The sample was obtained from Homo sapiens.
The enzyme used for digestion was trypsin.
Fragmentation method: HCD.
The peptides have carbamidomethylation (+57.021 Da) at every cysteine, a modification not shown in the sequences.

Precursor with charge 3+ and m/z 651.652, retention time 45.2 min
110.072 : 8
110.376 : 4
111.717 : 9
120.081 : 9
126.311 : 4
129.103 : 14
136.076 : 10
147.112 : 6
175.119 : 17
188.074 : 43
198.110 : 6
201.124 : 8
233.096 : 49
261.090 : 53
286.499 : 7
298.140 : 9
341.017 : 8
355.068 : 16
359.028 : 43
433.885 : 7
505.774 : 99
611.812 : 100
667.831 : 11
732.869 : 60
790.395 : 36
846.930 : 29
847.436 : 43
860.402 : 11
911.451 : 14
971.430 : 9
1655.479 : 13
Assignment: MELDLEPDTSYGGTLRR
Match probability: 90%
PTMs: none
Monoisotopic mass: 1951.9309 Da
Bonds covered: 7 of 16
From protein: PABIR family member 2 (PABIR2, Q7Z309)
Protein positions: 6-22
Species: Homo sapiens
Observed mass: 1951.934 Da
Order not shown by the fragments: L5-E6, P7-D8, T9-R16
Ions assigned:
imm(Y) 136.076
y1 175.119
a2 233.096
b2 261.090
y9(2+) 505.774
y11(2+) 611.812
y13(2+) 732.869
y14(2+) 790.395
y15(2+) 846.930
y15(2+)+i 847.436
y16(2+) 911.451